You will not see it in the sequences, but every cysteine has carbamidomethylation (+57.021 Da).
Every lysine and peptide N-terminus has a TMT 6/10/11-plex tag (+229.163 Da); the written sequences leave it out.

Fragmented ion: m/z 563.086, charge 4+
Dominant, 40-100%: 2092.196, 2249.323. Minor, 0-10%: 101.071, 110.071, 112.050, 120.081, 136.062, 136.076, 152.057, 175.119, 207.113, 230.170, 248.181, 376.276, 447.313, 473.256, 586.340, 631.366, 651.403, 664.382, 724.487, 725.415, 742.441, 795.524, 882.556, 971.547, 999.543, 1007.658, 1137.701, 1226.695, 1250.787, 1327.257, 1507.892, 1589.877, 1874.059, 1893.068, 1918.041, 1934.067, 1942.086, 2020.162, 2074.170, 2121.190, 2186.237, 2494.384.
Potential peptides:
- ENLRQEIEKFQK, probable, 90%
Elemental formula: C92[13C]12H172N23[15N]3O28 | Monoisotopic mass: 2248.3148 Da | Explained intensity: 51% | Bond coverage: 7 of 11 | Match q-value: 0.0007 | From protein: Desmoplakin (DSP, P15924) | Residues: 1778-1789 | Organism: Homo sapiens | Neutral mass: 2248.315 Da | Stretches of unproven order: E1-N2, Q5-E6, E8-K9, F10-Q11
Peak assignments: [(101.071, "imm(Q)"), (120.081, "imm(F)"), (230.170, "whole tag"), (376.276, "y1"), (473.256, "b2"), (586.340, "b3"), (651.403, "y3"), (725.415, "b4-NH3"), (742.441, "b4"), (971.547, "a6"), (999.543, "b6"), (1137.701, "y5"), (1250.787, "y6"), (1507.892, "y8"), (1874.059, "b11"), (2249.323, "precursor")]

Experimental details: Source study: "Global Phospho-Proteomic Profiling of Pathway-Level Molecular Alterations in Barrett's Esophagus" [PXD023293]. The sample is from Homo sapiens. Experimental condition: material: esophageal biopsy; multiplexed: Barrett's esophagus, paired adjacent normal and non-Barrett's control biopsies. Enzyme used for proteolysis: trypsin. The experiment used Q Exactive HF-X as its mass spectrometer. The software merged each recognised isotope cluster into one peak at charge 1.